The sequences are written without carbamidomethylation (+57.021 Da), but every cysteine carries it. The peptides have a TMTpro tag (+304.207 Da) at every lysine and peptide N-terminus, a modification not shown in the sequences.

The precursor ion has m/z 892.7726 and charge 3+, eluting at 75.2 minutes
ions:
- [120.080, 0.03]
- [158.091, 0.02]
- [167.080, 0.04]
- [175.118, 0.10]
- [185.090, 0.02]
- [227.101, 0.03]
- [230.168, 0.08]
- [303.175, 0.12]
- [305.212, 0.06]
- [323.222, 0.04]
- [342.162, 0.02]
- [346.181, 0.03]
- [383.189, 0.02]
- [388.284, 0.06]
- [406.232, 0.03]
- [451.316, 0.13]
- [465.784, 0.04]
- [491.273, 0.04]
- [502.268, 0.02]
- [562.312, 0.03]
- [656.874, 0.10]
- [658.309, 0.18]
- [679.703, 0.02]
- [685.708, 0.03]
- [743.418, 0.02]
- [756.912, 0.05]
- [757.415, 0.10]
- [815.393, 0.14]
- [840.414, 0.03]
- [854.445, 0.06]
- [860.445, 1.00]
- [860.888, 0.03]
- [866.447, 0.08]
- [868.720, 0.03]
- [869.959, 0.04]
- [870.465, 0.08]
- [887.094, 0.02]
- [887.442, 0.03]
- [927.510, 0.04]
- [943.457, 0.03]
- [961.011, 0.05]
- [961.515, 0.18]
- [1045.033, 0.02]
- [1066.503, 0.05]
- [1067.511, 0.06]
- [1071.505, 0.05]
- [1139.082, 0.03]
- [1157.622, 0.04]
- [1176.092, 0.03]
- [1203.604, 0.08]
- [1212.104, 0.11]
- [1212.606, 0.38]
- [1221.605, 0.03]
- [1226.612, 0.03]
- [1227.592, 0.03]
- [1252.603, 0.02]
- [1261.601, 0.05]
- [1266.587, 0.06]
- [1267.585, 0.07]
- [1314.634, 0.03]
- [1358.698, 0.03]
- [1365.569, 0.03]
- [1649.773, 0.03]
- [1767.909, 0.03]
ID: GEAVLRPGLDAEPELS[+79.9663]PEEQR
Certainty: probable, 90%
Competing matches: -
Mods: phosphorylation on S16 | Chemical formula: C105[13C]7H184N29[15N]2O42P | Monoisotopic mass: 2675.3128 Da | Error: -6.3 ppm | Explained intensity: 25% | Bond coverage: 9 of 20 | Protein's organism: Homo sapiens | Precursor neutral mass: 2675.296 Da | Order taken from the database: G1-E2, V4-R6, P7-D10, A11-E12, P13-E14, L15-S16, P17-E19
Fragment annotation:
| m/z | ion |
|---|---|
| 158.091 | y1-NH3 |
| 175.118 | y1 |
| 303.175 | y2 |
| 305.212 | tag ion |
| 383.189 | internal PGLD |
| 465.784 | b6++ |
| 491.273 | b2 |
| 562.312 | b3 |
| 656.874 | b10++ |
| 658.309 | y5 |
| 756.912 | b12++ |
| 840.414 | y7-H3PO4 |
| 869.959 | b14++ |
| 887.094 | parent-NH3+++ |
| 961.011 | b16-H3PO4++ |
| 1066.503 | y9-H3PO4 |
| 1067.511 | y9-H3PO4 iso1 |
| 1266.587 | y11-H3PO4 |
| 1267.585 | y11-H3PO4 iso1 |

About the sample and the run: The study covers Homo sapiens and Bos taurus. The sample: strain: Expi293; material: cell line tryptic peptides; treatment: pooled quench conditions; extract: phosphopeptide enriched (Zr IMAC); pooled channels: Tris, hydroxylamine, methylamine quench. Proteins were subjected to digestion with trypsin. Measured on Orbitrap Ascend (HCD).